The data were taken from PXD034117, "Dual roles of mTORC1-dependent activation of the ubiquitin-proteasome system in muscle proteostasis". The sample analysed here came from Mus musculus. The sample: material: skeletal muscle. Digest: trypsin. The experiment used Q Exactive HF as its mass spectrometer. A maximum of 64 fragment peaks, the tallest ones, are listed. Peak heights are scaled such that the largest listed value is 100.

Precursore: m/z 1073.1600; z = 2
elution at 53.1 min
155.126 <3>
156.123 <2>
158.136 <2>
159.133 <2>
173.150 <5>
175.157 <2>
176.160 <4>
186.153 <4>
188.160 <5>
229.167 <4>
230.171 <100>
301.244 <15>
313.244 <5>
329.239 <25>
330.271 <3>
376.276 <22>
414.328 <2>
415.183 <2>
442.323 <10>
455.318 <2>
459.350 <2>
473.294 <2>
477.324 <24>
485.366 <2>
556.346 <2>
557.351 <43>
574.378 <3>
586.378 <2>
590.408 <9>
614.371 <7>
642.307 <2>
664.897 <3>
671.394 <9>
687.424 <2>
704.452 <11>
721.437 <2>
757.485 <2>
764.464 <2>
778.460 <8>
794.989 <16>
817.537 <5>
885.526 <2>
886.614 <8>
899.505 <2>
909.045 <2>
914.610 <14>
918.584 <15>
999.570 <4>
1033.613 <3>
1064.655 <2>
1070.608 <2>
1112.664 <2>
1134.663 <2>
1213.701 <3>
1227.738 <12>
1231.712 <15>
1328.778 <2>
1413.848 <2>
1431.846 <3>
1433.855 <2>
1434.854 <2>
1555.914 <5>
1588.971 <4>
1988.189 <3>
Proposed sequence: [TMT6plex]-VIDK[TMT6plex]PTDTLNITK[TMT6plex] 99%
Elemental formula: C88[13C]12H172N19[15N]3O28 | Theoretical neutral mass: 2144.3025 Da | Precursor error: +1.4 ppm | Matched intensity: 85% | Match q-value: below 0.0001 | Precursor neutral mass: 2144.305 Da | Residues whose order the peaks leave open: none
Identified fragments: 230.171 is intact tag, 301.244 is a(1), 329.239 is b(1), 376.276 is y(1), 414.328 is a(2), 415.183 is int. PTDT, 442.323 is b(2), 455.318 is int. K[TMT6plex]P, 473.294 is int. DK[TMT6plex], 477.324 is y(2), 557.351 is b(3), 586.378 is int. IDK[TMT6plex], 590.408 is y(3), 614.371 is b(7)^2+, 642.307 is int. PTDTLN, 664.897 is b(8)^2+, 671.394 is int. DK[TMT6plex]PT, 687.424 is y(4)-NH3, 704.452 is y(4), 721.437 is b(9)^2+, 778.460 is b(10)^2+, 794.989 is y(10)^2+, 817.537 is y(5), 885.526 is b(12)^2+, 886.614 is a(4), 909.045 is y(12)^2+, 914.610 is b(4), 918.584 is y(6), 1033.613 is y(7), 1064.655 is prec-NH3^2+, 1134.663 is y(8), 1213.701 is y(9)-H2O, 1227.738 is b(7), 1231.712 is y(9), 1328.778 is b(8), 1555.914 is b(10), 1588.971 is y(10)